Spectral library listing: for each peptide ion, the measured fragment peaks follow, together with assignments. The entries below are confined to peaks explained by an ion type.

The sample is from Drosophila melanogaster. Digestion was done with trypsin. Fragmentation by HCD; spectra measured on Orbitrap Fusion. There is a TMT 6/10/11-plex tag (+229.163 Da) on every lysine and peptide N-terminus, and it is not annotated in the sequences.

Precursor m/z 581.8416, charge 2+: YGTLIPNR
(777.469,644) b5 | (770.451,361) y7 | (749.475,167) a5
(664.385,1000) b4 | (646.375,79) b4-H2O | (636.391,186) a4
(612.382,76) y5 | (573.328,155) prec-NH3 2+ | (572.836,79) prec-H2O 2+
(551.302,437) b3 | (499.297,82) y4 | (450.254,92) b2
(393.233,156) b1 | (386.214,320) y3 | (369.187,529) y3-NH3
(365.238,145) a1 | (272.135,165) y2-NH3 | (230.170,737) whole tag
(212.103,154) PN internal | (175.119,470) y1
Confidence in the match: confident, 99%

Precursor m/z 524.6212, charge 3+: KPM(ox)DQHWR
(921.436,189) y7-CH4SO | (741.345,40) y5 | (626.318,260) y4
(609.290,26) y4-NH3 | (587.430,70) b1 | (559.435,27) a1
(503.291,1000) prec-CH4SO 3+ | (498.259,36) y3 | (473.776,57) b4 2+
(361.199,55) y2 | (344.172,51) y2-NH3 | (294.218,223) b1 2+
(230.170,386) whole tag | (175.119,211) y1 | (159.092,119) imm W
(158.093,27) y1-NH3
Confidence in the match: confident, 99%

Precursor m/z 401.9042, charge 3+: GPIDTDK
(707.378,25) y4 | (689.368,52) y4-H2O | (612.356,231) b4
(592.351,89) y3 | (497.329,194) b3 | (491.303,306) y2
(473.293,18) y2-H2O | (469.334,311) a3 | (384.245,139) b2
(376.276,521) y1 | (359.249,13) y1-NH3 | (356.250,21) a2
(287.191,1000) b1 | (259.197,85) a1 | (230.170,342) whole tag
(217.082,17) DT internal | (199.072,46) DT-H2O internal | (189.087,40) DT-CO internal
Confidence in the match: confident, 99%